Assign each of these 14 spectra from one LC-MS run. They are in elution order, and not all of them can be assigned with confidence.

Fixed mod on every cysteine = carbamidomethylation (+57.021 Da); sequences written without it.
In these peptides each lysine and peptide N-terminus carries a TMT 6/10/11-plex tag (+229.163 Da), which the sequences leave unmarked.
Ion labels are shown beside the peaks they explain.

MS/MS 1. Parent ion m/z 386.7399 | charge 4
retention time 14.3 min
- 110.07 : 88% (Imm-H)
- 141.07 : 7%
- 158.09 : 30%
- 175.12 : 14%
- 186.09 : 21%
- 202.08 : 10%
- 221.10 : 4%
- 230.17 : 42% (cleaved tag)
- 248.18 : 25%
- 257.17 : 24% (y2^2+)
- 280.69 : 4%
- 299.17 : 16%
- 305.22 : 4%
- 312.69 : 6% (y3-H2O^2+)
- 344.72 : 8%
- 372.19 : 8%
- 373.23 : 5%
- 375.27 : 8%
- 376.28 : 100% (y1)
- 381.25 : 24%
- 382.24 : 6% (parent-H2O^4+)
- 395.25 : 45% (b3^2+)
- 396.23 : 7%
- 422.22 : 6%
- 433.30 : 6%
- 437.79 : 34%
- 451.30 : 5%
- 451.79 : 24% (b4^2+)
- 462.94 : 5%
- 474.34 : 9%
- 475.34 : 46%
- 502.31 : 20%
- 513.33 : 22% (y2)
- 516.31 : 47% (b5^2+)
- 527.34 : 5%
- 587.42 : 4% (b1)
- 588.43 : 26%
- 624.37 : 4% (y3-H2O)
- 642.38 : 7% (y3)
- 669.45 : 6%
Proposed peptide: KDSLEHK
Estimated probability: 25%
Alternative assignments: other (confidence 75%)

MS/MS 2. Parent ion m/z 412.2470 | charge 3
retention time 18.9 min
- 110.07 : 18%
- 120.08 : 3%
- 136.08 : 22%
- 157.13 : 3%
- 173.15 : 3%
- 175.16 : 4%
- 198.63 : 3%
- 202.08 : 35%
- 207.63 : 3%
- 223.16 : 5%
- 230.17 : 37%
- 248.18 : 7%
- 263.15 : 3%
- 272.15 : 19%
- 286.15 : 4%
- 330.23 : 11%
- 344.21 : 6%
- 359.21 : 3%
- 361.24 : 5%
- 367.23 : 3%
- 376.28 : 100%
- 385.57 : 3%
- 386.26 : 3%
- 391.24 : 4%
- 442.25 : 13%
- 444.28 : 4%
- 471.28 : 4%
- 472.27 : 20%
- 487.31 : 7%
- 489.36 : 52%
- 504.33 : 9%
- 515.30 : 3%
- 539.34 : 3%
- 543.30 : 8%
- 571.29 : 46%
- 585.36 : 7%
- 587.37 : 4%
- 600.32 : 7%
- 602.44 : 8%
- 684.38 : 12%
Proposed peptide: unassigned

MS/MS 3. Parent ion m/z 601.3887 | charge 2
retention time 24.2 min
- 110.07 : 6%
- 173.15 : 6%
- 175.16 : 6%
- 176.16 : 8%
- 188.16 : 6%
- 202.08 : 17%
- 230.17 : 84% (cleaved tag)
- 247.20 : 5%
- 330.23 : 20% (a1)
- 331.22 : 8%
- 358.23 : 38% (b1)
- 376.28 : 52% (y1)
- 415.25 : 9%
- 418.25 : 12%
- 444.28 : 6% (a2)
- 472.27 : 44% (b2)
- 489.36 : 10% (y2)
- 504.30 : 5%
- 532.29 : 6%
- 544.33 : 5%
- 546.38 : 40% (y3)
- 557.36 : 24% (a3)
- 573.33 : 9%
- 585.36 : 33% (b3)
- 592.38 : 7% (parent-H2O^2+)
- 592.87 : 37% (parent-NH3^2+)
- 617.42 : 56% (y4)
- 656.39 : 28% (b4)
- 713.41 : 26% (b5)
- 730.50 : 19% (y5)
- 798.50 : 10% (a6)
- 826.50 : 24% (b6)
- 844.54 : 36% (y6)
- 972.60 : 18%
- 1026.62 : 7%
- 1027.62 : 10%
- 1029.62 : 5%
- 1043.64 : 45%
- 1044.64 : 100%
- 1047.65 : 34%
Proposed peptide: QNIAGIK
Estimated probability: 95%
Alternative assignments: none

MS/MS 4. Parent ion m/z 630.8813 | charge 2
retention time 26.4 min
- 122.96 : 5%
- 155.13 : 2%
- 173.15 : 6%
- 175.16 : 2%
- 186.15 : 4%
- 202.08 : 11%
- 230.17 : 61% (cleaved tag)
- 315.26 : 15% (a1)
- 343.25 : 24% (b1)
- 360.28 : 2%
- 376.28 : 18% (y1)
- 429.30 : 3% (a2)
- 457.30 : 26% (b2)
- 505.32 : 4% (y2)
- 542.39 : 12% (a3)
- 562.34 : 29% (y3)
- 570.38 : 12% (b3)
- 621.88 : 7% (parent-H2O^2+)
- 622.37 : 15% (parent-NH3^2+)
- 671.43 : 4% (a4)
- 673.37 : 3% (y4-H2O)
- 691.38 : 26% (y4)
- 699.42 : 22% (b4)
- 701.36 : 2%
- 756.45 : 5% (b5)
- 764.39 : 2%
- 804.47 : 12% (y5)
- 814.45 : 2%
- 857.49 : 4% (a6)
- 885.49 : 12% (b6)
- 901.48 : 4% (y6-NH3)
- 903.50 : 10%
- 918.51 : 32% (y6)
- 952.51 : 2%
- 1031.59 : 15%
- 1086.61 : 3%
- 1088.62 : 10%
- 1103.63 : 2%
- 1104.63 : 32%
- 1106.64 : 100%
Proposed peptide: LNLEGEK
Estimated probability: 55%
Alternative assignments: LNLEEGK (confidence 15%); other (confidence 30%)
The peaks leave doubt about the order of one residue pair.

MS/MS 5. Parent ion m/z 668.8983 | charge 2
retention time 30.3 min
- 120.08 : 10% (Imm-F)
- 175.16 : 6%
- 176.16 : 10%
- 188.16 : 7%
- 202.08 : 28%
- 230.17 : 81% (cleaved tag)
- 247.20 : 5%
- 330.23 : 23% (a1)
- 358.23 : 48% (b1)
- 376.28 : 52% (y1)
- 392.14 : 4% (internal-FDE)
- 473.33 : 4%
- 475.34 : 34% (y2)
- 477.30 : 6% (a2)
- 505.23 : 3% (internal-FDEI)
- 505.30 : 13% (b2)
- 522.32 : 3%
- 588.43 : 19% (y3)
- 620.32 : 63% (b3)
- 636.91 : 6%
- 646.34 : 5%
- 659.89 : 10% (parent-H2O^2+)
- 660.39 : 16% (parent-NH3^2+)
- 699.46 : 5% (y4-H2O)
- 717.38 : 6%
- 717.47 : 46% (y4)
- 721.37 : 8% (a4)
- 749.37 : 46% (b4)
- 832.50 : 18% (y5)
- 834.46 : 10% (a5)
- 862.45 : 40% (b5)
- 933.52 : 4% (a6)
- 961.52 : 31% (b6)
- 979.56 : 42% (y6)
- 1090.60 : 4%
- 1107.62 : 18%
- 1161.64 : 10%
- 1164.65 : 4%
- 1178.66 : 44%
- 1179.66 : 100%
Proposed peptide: QFDEIVK
Estimated probability: 70%
Alternative assignments: other (confidence 30%)

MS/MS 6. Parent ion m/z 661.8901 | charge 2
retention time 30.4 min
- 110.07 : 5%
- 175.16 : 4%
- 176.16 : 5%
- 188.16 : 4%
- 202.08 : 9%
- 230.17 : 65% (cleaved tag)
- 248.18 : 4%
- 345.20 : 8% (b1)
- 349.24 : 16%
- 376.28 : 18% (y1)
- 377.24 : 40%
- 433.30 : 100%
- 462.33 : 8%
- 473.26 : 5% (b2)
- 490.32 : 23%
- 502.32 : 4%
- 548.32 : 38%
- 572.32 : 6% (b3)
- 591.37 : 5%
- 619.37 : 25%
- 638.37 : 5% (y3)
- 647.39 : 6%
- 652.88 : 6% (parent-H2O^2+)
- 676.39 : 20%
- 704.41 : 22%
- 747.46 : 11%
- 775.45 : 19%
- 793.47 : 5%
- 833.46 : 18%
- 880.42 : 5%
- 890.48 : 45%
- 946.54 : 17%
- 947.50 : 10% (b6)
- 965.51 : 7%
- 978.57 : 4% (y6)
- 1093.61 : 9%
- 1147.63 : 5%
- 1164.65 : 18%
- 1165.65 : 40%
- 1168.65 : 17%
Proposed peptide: DQVIFDK
Estimated probability: 55%
Alternative assignments: other (confidence 45%)

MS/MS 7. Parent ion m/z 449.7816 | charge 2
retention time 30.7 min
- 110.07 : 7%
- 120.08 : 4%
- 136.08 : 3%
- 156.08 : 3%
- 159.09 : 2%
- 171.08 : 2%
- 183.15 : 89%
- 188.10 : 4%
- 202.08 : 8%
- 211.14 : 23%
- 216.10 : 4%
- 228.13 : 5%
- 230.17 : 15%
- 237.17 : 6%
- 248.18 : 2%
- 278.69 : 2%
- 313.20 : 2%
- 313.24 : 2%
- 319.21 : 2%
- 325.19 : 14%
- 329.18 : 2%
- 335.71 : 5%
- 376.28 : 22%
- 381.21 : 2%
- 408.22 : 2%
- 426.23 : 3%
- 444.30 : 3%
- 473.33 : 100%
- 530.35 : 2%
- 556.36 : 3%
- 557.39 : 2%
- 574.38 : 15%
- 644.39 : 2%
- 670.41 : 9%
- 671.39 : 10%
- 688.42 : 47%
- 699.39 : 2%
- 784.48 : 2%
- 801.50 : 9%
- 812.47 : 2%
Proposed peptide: not identified

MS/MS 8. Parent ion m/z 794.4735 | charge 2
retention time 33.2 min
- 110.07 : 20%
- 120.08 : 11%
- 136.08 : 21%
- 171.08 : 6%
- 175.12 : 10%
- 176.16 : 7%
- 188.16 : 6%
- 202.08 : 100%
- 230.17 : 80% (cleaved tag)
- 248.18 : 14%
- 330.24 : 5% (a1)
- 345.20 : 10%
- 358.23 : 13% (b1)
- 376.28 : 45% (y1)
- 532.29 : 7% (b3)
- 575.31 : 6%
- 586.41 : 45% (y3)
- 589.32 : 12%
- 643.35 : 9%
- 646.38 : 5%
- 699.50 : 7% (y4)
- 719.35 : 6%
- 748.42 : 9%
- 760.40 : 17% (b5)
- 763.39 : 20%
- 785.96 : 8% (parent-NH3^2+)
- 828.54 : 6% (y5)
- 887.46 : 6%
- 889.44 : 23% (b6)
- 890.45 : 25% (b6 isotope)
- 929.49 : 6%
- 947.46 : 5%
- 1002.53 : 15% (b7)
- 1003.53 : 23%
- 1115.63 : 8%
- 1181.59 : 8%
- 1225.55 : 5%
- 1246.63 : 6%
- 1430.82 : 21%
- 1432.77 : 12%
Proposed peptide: QSSLDEIPLK
Estimated probability: 85%
Alternative assignments: other (confidence 15%)

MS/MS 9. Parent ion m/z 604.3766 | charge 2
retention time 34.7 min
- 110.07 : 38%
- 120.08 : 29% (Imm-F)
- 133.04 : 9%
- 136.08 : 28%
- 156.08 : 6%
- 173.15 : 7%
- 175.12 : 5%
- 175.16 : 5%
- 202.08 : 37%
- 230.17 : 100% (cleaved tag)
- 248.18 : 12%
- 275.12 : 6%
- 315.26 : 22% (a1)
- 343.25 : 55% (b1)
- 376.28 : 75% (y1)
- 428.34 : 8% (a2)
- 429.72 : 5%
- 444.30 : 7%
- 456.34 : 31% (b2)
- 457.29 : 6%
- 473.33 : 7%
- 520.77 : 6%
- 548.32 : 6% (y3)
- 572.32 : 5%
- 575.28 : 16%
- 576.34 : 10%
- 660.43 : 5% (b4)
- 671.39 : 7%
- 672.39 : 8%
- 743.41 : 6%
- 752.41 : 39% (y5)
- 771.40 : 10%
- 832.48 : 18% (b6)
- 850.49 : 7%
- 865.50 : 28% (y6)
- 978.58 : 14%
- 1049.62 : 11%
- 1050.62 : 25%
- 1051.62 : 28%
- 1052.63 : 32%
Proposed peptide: LIFGGDK
Estimated probability: 45%
Alternative assignments: other (confidence 55%)

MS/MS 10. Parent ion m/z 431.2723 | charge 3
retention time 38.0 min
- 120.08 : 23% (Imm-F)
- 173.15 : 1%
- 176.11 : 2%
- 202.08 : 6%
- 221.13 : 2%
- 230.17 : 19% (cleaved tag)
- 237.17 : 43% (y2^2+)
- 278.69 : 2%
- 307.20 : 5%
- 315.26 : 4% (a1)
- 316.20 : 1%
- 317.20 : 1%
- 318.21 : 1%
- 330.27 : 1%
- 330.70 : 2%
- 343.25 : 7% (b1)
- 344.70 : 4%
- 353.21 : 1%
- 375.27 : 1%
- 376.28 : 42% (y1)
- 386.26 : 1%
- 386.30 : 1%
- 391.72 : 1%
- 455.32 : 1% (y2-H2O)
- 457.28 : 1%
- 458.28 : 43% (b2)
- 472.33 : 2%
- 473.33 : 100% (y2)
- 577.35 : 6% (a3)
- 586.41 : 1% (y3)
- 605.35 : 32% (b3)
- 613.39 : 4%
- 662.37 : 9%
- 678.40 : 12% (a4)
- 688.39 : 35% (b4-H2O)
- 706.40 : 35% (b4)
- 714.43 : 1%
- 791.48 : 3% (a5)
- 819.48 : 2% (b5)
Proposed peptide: IDFTLPK
Estimated probability: 90%
Alternative assignments: none

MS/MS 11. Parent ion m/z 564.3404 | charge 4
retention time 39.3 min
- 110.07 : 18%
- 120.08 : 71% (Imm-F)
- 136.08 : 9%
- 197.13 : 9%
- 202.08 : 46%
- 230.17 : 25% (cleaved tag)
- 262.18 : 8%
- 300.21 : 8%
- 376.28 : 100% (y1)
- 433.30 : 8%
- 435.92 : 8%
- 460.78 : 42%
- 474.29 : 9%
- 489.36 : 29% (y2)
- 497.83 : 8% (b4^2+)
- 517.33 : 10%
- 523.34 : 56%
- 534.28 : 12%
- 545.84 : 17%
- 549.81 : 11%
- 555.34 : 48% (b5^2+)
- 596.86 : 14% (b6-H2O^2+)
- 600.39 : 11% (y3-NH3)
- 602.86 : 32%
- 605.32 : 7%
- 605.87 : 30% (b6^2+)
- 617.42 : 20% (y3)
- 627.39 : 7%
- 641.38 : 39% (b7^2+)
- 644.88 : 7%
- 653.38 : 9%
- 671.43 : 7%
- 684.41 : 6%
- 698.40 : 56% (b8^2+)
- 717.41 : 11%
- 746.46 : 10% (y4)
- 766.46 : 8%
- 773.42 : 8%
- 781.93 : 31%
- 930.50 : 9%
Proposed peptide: KFFIDTANLEQIK
Estimated probability: 99%
Alternative assignments: none

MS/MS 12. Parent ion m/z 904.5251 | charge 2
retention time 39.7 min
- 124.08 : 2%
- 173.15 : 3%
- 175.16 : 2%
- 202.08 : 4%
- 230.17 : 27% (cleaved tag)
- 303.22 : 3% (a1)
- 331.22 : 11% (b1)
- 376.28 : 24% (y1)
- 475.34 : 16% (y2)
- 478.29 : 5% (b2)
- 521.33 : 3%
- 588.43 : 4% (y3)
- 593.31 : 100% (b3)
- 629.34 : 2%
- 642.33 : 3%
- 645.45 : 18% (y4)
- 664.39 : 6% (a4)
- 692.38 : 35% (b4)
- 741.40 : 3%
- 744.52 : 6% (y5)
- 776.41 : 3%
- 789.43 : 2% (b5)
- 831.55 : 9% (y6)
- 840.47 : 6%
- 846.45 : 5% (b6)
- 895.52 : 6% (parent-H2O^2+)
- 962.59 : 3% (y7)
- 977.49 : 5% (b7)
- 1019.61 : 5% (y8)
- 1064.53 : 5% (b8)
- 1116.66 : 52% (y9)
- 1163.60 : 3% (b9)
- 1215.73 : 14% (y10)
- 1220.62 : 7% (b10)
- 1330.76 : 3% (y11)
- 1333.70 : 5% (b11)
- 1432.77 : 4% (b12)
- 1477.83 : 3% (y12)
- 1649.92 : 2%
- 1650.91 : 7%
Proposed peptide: TFDVPGMSVGIVK
Estimated probability: 99%
Alternative assignments: none

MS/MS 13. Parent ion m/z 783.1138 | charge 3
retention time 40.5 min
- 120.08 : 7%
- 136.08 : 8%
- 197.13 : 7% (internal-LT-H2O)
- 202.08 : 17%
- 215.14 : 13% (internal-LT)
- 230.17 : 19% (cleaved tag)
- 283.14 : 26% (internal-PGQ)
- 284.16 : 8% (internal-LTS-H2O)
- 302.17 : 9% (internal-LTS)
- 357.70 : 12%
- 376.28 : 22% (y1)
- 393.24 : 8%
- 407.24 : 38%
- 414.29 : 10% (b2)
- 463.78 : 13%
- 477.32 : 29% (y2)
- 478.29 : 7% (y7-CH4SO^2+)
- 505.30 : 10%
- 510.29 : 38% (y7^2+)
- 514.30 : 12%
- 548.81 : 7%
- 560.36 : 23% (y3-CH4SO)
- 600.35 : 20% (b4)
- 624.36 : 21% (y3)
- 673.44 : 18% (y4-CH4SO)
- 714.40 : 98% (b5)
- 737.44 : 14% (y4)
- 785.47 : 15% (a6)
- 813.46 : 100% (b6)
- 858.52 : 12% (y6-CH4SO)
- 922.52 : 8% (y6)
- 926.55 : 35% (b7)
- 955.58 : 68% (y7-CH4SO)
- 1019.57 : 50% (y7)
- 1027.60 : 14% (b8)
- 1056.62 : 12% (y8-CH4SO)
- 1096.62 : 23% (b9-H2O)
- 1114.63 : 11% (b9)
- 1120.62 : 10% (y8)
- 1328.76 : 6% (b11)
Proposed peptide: ALGENVLTSLTPGQLM(+15.99)TK
Estimated probability: 98%
Alternative assignments: none

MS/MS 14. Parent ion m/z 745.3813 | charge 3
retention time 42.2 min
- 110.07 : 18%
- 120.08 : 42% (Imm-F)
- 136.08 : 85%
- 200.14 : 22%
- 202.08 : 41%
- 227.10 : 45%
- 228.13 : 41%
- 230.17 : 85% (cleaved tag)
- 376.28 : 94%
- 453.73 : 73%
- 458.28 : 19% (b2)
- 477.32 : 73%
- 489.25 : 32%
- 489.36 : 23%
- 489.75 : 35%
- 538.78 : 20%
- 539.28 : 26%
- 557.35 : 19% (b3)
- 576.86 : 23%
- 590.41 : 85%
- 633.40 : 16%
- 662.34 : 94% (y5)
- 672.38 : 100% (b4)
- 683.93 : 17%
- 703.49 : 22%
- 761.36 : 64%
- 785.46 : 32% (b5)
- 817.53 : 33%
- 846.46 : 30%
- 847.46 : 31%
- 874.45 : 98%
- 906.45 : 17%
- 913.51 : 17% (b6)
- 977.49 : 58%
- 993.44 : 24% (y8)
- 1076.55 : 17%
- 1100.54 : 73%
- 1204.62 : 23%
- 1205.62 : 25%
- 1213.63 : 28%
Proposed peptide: DLVDLQTNLSEDPFGWR
Estimated probability: 90%
Alternative assignments: none

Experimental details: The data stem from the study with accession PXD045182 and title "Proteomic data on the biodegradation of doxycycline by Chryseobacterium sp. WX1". Sample: Chryseobacterium sp. P567. Experimental condition: strain: WX1; material: cells; time: 24 h; medium: doxycycline degradation medium. Enzyme: trypsin. Spectra were recorded on Orbitrap Exploris 480 using HCD fragmentation.